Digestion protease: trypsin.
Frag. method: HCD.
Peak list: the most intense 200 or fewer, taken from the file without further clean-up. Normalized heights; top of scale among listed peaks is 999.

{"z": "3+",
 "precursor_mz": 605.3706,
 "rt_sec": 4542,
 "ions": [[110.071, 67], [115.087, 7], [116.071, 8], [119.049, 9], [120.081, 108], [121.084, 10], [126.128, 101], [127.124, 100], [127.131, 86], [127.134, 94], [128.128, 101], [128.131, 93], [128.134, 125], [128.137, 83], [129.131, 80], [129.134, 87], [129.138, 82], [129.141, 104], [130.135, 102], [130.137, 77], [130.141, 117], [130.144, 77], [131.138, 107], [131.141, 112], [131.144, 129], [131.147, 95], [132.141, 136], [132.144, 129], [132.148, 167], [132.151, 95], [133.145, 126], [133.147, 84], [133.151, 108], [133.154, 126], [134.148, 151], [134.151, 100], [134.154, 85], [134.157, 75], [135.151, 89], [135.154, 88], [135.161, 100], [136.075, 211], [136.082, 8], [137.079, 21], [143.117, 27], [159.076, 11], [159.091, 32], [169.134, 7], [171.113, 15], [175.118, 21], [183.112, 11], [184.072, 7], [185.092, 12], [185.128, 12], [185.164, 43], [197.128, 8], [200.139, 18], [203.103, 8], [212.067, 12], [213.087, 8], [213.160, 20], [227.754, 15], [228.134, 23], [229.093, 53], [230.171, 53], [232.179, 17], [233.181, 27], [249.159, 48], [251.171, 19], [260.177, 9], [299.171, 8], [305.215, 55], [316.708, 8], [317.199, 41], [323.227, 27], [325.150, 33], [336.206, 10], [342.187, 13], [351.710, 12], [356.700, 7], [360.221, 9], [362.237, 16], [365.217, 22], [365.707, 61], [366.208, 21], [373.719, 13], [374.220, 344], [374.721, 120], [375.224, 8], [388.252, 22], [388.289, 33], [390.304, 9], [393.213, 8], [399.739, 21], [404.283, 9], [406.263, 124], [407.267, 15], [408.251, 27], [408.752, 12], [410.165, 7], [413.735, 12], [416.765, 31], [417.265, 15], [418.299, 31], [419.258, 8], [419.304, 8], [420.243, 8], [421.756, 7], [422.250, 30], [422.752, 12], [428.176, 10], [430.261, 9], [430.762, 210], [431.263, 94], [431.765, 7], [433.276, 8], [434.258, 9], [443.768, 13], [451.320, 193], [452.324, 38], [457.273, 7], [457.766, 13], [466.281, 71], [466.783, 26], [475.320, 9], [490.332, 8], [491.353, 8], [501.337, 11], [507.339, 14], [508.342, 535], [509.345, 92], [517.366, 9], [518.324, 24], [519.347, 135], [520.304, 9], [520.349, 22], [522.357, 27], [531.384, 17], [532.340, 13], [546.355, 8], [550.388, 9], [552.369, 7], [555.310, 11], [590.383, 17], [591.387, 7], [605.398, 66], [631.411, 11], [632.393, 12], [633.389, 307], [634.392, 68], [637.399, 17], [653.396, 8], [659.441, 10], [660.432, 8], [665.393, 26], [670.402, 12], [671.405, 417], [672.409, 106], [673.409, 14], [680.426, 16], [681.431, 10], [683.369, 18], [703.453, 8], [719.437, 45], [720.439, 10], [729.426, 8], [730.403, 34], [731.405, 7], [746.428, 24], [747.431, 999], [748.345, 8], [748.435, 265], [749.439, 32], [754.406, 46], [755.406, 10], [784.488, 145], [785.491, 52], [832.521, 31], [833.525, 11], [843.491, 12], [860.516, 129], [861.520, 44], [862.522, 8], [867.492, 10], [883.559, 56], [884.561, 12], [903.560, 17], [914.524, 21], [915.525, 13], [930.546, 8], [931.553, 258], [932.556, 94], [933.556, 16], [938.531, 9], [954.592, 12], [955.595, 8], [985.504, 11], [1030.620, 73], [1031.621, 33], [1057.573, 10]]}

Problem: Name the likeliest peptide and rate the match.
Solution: (tmtpro)-TLNNLAVLYGK(tmtpro)
Assignment confidence: 0.99
Alternative assignments: none close

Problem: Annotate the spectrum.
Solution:
  126.13 reporter ion
  127.12 reporter ion
  127.13 reporter ion
  127.13 reporter ion
  128.13 reporter ion
  128.13 reporter ion
  128.13 reporter ion
  128.14 reporter ion
  129.13 reporter ion
  129.13 reporter ion
  129.14 reporter ion
  129.14 reporter ion
  130.14 reporter ion
  130.14 reporter ion
  130.14 reporter ion
  130.14 reporter ion
  131.14 reporter ion
  131.14 reporter ion
  131.14 reporter ion
  131.15 reporter ion
  132.14 reporter ion
  132.14 reporter ion
  132.15 reporter ion
  132.15 reporter ion
  133.15 reporter ion
  133.15 reporter ion
  133.15 reporter ion
  133.15 reporter ion
  134.15 reporter ion
  134.15 reporter ion
  134.15 reporter ion
  134.16 reporter ion
  135.15 reporter ion
  135.15 reporter ion
  135.16 reporter ion
  136.08 imm(Y)
  137.08 imm(Y) isotope
  143.12 internal AV-CO
  171.11 internal AV
  185.13 internal LA
  185.16 internal VL-CO
  200.14 internal LN-CO
  213.16 internal VL
  228.13 internal LN
  229.09 internal NN
  299.17 internal NLA
  305.22 tag ion
  336.21 y3++
  406.26 b1
  407.27 b1 isotope
  451.32 y1
  452.32 y1 isotope
  490.33 y2-H2O
  491.35 a2
  501.34 b2-H2O
  508.34 y2
  509.35 y2 isotope
  519.35 b2
  520.35 b2 isotope
  633.39 b3
  634.39 b3 isotope
  653.40 y3-H2O
  671.41 y3
  672.41 y3 isotope
  673.41 y3 2nd isotope
  719.44 a4
  720.44 a4 isotope
  729.43 b4-H2O
  730.40 b4-NH3
  731.41 b4-NH3 isotope
  747.43 b4
  748.44 b4 isotope
  749.44 b4 2nd isotope
  784.49 y4
  785.49 y4 isotope
  832.52 a5
  833.53 a5 isotope
  843.49 b5-NH3
  860.52 b5
  861.52 b5 isotope
  862.52 b5 2nd isotope
  883.56 y5
  884.56 y5 isotope
  903.56 a6
  914.52 b6-NH3
  915.53 b6-NH3 isotope
  931.55 b6
  932.56 b6 isotope
  933.56 b6 2nd isotope
  954.59 y6
  955.60 y6 isotope
  1030.62 b7
  1031.62 b7 isotope

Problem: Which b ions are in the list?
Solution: b1, b2, b3, b4, b5, b6 and b7.

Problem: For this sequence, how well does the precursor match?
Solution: Theory gives m/z 605.3726; the error is then -3.2 ppm.

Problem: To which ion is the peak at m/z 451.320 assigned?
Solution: m/z: 451.320 | Ion: y1 | Description: the last residue (K), charge 1+